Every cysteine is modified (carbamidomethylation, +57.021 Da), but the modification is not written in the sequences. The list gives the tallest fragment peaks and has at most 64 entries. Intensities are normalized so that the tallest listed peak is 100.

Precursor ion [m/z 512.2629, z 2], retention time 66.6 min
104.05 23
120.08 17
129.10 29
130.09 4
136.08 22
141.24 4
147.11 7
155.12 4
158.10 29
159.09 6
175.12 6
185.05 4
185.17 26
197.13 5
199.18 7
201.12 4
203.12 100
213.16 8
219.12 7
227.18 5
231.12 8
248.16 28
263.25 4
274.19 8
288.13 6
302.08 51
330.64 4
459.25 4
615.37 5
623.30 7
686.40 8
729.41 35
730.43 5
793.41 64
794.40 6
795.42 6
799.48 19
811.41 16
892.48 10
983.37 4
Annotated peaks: 147.11 = y(1) +K | 248.16 = y(2) +T | 623.30 = y(5) +M(ox)LD | 793.41 = y(7) +GI | 892.48 = y(8) +V | 231.12 = b(2) +MV | 288.13 = b(3) +G | 129.10 = y(1)-H2O | 130.09 = y(1)-NH3 | 459.25 = y(4)-NH3 | 729.41 = y(7)-CH4SO | 203.12 = a(2) | 104.05 = imm(M)
Possible peptides:
* MVGIM(ox)LDTK, 0.99
Formula: C43H78N10O14S2
Monoisotopic mass: 1022.5140 Da
Precursor mass error: -2.7 ppm
Share of listed intensity explained: 53%
Bonds covered: 6 of 8
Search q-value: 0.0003
Protein: Pyruvate kinase (BSQ49_06445, A0A3Q8CXL4)
Protein's organism: Liquorilactobacillus hordei
Stretches of unproven order: M5-D7

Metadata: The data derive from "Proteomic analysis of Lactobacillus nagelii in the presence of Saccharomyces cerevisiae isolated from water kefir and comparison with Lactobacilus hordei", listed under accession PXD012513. Experimental condition: organism: Liquorilactobacillus hordei; strain: TMW 1.1822; material: whole culture cells; treatment: none (single culture); time: 10 hour; medium: water kefir medium. Proteolysis: trypsin. The instrument in this experiment was Q Exactive HF; ions were fragmented by HCD.